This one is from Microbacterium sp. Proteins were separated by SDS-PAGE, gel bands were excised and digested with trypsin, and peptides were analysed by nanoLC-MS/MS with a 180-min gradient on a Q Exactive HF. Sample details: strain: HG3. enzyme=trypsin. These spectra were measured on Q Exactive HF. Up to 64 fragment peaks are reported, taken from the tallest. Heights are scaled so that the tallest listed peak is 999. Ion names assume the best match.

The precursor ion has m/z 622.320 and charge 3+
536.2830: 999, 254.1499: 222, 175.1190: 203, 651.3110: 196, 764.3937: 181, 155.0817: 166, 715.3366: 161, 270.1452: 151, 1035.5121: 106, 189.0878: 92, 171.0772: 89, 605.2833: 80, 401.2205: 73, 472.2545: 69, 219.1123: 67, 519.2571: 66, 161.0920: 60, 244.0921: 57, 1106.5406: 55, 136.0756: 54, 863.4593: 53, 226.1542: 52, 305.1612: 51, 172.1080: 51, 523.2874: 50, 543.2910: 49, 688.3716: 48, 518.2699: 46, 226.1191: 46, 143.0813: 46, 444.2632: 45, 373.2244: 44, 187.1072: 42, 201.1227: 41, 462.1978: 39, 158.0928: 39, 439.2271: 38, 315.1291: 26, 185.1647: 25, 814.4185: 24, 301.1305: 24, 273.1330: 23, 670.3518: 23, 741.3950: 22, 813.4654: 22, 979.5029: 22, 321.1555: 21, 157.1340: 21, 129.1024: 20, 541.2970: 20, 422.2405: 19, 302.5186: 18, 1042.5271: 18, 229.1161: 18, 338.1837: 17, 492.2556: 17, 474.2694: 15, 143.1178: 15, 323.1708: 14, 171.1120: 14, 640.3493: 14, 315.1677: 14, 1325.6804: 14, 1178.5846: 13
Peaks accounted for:
* 175.12 = y1 +R
* 338.18 = y2 +Y
* 439.23 = y3 +T
* 536.28 = y4 +P
* 651.31 = y5 +D
* 764.39 = y6 +I
* 863.46 = y7 +V
* 1035.51 = y9 +GD
* 1106.54 = y10 +A
* 189.09 = b2 +TS
* 541.30 = b6
* 688.37 = b7 +F
* 158.09 = y1-NH3
* 321.16 = y2-NH3
* 518.27 = y4-H2O
* 519.26 = y4-NH3
* 171.08 = b2-H2O
* 270.15 = b3-H2O
* 523.29 = b6-H2O
* 670.35 = b7-H2O
* 741.40 = b8-H2O
* 161.09 = a2
* 143.08 = int(AA)
* 155.08 = int(PG)
* 187.11 = int(SV)
* 201.12 = int(ID-CO)
* 219.11 = int(FA)
* 229.12 = int(ID)
* 244.09 = int(AGD)
* 254.15 = int(VPG)
* 315.13 = int(AAGD)
* 401.22 = int(PGVF)
* 472.25 = int(PGVFA)
* 543.29 = int(PGVFAA)
* 136.08 = imm Y
Putative peptide: TSVPGVFAAGDVIDPTYR, almost certain, 99%
Mods: none
Calculated mass: 1863.9367 Da
Measured neutral mass: 1863.938 Da